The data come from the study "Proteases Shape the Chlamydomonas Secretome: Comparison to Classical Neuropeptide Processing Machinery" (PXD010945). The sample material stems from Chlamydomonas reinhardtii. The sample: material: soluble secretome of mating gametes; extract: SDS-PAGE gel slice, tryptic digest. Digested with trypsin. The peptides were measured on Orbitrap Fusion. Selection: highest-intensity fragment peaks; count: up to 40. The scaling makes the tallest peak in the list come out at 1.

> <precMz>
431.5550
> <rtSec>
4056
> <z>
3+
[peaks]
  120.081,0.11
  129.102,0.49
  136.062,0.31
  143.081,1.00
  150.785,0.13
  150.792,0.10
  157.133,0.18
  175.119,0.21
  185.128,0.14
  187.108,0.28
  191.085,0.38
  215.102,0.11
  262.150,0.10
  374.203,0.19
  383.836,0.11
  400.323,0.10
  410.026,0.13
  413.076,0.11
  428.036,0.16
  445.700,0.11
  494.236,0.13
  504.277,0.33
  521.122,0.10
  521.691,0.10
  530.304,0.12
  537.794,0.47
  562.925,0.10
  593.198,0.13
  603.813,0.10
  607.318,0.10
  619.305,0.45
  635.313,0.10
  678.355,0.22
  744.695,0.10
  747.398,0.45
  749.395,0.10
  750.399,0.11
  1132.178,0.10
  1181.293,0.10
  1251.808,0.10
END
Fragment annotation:
  175.119 y1
  262.150 y2
  504.277 y4
  619.305 y5
  747.398 y6
  374.203 y6²⁺
  537.794 y9²⁺
  191.085 a2
Sequence: SMDVIKDELSR (confidence 0.99)
Modified residues: none
Formula: C53H93N15O20S
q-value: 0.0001
Protein match: Uncharacterized protein (CHLRE_07g319300v5, A0A2K3DIY0)
Position in protein: 603-613
Taxon: Chlamydomonas reinhardtii
Residues the ladder does not order: S1-M2, D3-I5, E8-L9